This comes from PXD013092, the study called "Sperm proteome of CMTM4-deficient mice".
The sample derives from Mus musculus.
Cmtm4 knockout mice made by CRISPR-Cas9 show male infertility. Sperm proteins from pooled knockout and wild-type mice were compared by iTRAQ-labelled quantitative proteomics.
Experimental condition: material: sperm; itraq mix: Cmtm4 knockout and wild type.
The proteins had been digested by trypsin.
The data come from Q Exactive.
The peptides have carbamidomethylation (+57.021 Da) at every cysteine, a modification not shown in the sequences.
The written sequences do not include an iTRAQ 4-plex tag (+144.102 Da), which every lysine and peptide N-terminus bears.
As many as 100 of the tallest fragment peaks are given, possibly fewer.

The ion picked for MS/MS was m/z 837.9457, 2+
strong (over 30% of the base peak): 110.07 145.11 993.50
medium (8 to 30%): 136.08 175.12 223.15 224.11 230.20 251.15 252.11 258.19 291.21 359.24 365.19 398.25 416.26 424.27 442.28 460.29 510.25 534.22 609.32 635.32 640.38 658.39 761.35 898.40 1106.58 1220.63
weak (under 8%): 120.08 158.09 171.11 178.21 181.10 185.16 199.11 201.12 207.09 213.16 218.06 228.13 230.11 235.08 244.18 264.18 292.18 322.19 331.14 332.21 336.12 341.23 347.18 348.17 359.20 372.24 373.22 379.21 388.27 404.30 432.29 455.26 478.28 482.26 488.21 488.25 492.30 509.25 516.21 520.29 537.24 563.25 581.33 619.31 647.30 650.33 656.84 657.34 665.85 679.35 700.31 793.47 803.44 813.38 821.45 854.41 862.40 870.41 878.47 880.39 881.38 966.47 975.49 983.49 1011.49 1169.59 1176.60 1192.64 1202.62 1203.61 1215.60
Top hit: LTTPTYGDLNHLVS
Certainty: 0.99
Modified residues: only the fixed ones | Chemical formula: C72[13C]3H119N18[15N]O24 | Calculated mass: 1673.8746 Da | Mass error: +1.3 ppm | Explained intensity: 62% | Order taken from the database: P4-T5, L12-S14
Fragment annotation:
| m/z | ion |
|---|---|
| 110.07 | imm. H |
| 136.08 | imm. Y |
| 145.11 | cleaved tag |
| 171.11 | int. TP-CO |
| 181.10 | int. TP-H2O |
| 185.16 | int. LV-CO |
| 199.11 | int. TP |
| 213.16 | int. LV |
| 223.15 | int. HL-CO |
| 224.11 | int. NH-CO |
| 228.13 | int. LN |
| 230.20 | a1 |
| 251.15 | int. HL |
| 252.11 | int. NH |
| 258.19 | b1 |
| 336.12 | int. YGD |
| 341.23 | b2-H2O |
| 359.24 | b2 |
| 365.19 | int. LNH |
| 432.29 | a3 |
| 442.28 | b3-H2O |
| 455.26 | y4 |
| 460.29 | b3 |
| 478.28 | int. LNHL |
| 534.22 | int. PTYGD |
| 640.38 | b5-H2O |
| 647.30 | int. PTYGDL |
| 658.39 | b5 |
| 679.35 | b11²⁺ |
| 803.44 | b6-H2O |
| 821.45 | b6 |
| 878.47 | b7 |
| 975.49 | b8-H2O |
| 993.50 | b8 |
| 1106.58 | b9 |
| 1192.64 | a10 |
| 1202.62 | b10-H2O |
| 1203.61 | b10-NH3 |
| 1215.60 | y11 |
| 1220.63 | b10 |